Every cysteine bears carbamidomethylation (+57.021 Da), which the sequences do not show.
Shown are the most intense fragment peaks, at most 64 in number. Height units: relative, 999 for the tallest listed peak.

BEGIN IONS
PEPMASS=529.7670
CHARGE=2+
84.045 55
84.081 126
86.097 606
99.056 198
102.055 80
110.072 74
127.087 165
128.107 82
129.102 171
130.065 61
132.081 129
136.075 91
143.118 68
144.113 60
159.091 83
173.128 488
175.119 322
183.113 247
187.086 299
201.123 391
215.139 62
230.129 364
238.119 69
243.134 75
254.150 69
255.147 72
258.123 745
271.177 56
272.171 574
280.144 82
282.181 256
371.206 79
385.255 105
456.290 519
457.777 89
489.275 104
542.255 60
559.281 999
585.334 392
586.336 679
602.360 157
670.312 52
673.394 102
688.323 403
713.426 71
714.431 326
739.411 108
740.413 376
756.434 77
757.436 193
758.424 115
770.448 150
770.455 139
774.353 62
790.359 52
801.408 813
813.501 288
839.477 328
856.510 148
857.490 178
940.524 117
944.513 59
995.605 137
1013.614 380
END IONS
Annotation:
m/z 175.119: y_1
m/z 559.281: y_5
m/z 280.144: y_5²⁺
m/z 688.323: y_6
m/z 801.408: y_7
m/z 258.123: b_2
m/z 371.206: b_3
m/z 542.255: y_5-NH3
m/z 670.312: y_6-H2O
m/z 230.129: a_2
m/z 84.045: imm(E-H2O)
m/z 86.097: imm(L/I)
m/z 102.055: imm(E)
m/z 159.091: imm(W)
Possible identities:
- AWLEPSAER (prob. 95%)
Modifications: none; Molecular formula: C47H71N13O15; Explained intensity: 34%

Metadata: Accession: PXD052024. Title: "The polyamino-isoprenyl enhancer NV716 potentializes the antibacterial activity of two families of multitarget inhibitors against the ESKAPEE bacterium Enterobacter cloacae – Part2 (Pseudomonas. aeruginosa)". In terms of species, the sample is from Pseudomonas aeruginosa BWHPSA046. Recorded for this sample: strain: PAO1; material: total cell lysate; extract: streptavidin enrichment of desthiobiotin-clicked proteins. Peptides were produced with trypsin as the protease. Run on Q Exactive Plus. Multiply charged fragments may be listed at their singly charged m/z, since the data were charge-deconvoluted.